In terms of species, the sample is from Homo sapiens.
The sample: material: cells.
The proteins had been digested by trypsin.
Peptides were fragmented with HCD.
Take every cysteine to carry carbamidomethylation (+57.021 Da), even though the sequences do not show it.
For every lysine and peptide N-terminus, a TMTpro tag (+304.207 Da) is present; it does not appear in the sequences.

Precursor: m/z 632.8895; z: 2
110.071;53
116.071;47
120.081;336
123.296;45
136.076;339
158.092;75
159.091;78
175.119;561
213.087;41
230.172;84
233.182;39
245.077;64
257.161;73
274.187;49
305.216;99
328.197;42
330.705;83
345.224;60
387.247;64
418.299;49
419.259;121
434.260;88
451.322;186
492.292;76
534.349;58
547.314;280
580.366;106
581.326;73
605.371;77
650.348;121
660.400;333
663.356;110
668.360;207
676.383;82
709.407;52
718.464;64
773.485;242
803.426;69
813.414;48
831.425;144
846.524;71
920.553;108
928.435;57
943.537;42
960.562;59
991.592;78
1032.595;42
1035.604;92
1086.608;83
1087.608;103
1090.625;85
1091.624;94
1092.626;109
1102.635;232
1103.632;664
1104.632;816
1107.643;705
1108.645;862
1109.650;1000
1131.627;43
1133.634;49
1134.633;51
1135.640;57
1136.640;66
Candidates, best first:
1) NQIIFAVR (confident)
PTMs: only the fixed ones
Calculated monoisotopic mass: 1263.7624 Da
Error: +1.6 ppm
Intensity explained: 26%
Bonds covered: 7 of 7
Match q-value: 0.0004
Neutral mass: 1263.764 Da
Fragment matches: 175.119 y1 | 274.187 y2 | 345.224 y3 | 492.292 y4 | 605.371 y5 | 718.464 y6 | 846.524 y7 | 419.259 b1 | 547.314 b2 | 660.400 b3 | 773.485 b4 | 920.553 b5 | 991.592 b6 | 158.092 y1-NH3 | 257.161 y2-NH3 | 328.197 y3-NH3 | 120.081 imm. F | 305.216 tag ion